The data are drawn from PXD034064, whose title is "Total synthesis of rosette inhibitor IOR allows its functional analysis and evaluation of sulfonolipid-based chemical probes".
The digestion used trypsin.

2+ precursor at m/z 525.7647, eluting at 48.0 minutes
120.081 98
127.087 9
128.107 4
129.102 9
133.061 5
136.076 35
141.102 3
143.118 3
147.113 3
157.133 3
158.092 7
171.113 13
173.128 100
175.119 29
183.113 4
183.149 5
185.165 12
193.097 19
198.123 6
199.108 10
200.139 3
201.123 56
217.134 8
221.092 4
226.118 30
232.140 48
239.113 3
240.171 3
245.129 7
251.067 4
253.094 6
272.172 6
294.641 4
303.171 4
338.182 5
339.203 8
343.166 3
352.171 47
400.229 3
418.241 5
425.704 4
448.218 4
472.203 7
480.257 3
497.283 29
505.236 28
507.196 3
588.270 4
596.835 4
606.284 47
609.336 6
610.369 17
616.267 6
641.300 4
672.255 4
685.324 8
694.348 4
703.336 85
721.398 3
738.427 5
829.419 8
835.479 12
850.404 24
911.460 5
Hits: {"SIFPTGTDGR": 0.99}
Monoisotopic mass: 1049.5142 Da | Precursor error: +0.6 ppm | Matched intensity: 67% | Cleavages seen: 7 of 9 | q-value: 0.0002 | Protein: Uncharacterized protein (PTSG_07832, F2UGG5) | Species: Salpingoeca rosetta
Peak identities: immonium F 120.081 | y1-NH3+ 158.092 | PT-CO internal 171.113 | a2+ 173.128 | y1+ 175.119 | b2-H2O+ 183.113 | PT internal 199.108 | b2+ 201.123 | FP-CO internal 217.134 | y2+ 232.140 | FP internal 245.129 | y6-H2O++ 294.641 | y7-H2O++ 343.166 | y7++ 352.171 | y8++ 425.704 | y4+ 448.218 | PTGTD internal 472.203 | y5+ 505.236 | y6-H2O+ 588.270 | y6+ 606.284 | y7-H2O+ 685.324 | y7+ 703.336 | y8+ 850.404